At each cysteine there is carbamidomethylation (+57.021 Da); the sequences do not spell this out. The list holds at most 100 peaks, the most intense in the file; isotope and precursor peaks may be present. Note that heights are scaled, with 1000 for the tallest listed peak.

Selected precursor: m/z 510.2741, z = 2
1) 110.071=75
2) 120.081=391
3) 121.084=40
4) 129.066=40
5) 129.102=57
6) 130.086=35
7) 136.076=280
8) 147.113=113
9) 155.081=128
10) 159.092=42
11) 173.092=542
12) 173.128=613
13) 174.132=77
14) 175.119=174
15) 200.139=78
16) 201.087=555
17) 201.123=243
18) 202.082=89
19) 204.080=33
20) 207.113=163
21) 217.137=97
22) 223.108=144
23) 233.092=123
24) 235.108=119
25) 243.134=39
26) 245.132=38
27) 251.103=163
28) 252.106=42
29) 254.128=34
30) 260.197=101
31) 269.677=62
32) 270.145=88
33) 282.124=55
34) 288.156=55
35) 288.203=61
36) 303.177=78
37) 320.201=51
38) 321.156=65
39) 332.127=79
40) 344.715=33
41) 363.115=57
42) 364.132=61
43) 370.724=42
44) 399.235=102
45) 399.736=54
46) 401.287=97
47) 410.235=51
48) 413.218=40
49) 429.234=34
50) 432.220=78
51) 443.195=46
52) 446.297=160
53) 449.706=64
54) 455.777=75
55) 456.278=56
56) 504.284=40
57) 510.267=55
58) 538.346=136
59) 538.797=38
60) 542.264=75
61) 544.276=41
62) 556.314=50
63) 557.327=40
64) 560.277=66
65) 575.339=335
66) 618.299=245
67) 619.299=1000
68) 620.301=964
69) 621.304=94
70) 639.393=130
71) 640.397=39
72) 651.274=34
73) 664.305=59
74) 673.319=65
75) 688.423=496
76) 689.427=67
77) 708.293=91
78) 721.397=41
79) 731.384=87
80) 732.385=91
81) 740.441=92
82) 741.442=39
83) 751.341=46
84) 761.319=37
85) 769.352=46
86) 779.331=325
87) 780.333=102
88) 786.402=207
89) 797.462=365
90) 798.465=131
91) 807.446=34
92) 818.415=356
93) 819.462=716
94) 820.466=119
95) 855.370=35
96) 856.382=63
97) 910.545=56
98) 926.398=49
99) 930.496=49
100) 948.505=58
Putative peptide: AEMLESVIK
Assignment confidence: confident
Intensity explained: 27%
Cleavages seen: 7 of 8
Neutral mass: 1018.534 Da
Stretches of unproven order: S6-V7
Ions assigned:
ion	m/z
y1	147.113
y2	260.197
y4	446.297
y5	575.339
y6	688.423
y6^2+	344.715
y7	819.462
y7^2+	410.235
y8	948.505
b2	201.087
b3	332.127
y1-H2O	129.102
y1-NH3	130.086
y5-H2O	557.327
y8-H2O	930.496
a2	173.092
int(LESV)	429.234
y6 isotope	689.427
y7 isotope	820.466

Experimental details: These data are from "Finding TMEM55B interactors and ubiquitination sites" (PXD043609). Sample source (organism): Homo sapiens. Sample conditions: strain: U2OS; material: cells; genotype: overexpression of TMEM55B-GFP; extract: GFP immunoprecipitation, gel bands. Protease: trypsin. The fragmentation method was HCD, and the measurements were made on Orbitrap Fusion Lumos.